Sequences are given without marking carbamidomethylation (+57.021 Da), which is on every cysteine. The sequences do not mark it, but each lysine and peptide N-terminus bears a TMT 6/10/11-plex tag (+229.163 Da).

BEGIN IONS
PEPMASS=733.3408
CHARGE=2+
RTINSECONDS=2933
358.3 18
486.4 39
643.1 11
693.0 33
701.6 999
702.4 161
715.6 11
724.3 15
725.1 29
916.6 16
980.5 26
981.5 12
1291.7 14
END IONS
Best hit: QQPM(+15.99)TGQCDR (probable)
Modifications: oxidation on M4; Chemical formula: C54[13C]4H97N18[15N]O21S2; Calculated mass: 1464.6652 Da; Error: +1.2 ppm; Intensity explained: 8%; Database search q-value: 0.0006; Protein match: Nitrogen assimilation regulatory protein (Synpcc7942_1527, Q31N12); Location: 63-72; Species: Synechococcus elongatus; Observed mass: 1464.667 Da
Ions assigned: 980.5 (y(8)+), 358.3 (b(1)+), 486.4 (b(2)+), 1291.7 (b(9)+), 981.5 (y(8)+ 13C)

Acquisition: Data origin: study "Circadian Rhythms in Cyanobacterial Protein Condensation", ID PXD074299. Material from Synechococcus elongatus PCC 7942 = FACHB-805 was analysed. The sample: strain: PCC 7942; time: dawn; extract: soluble supernatant fraction. For digestion, trypsin was used. These are CID spectra acquired on Orbitrap Fusion Lumos. MS2 resolution: low (0.5 m/z tolerance).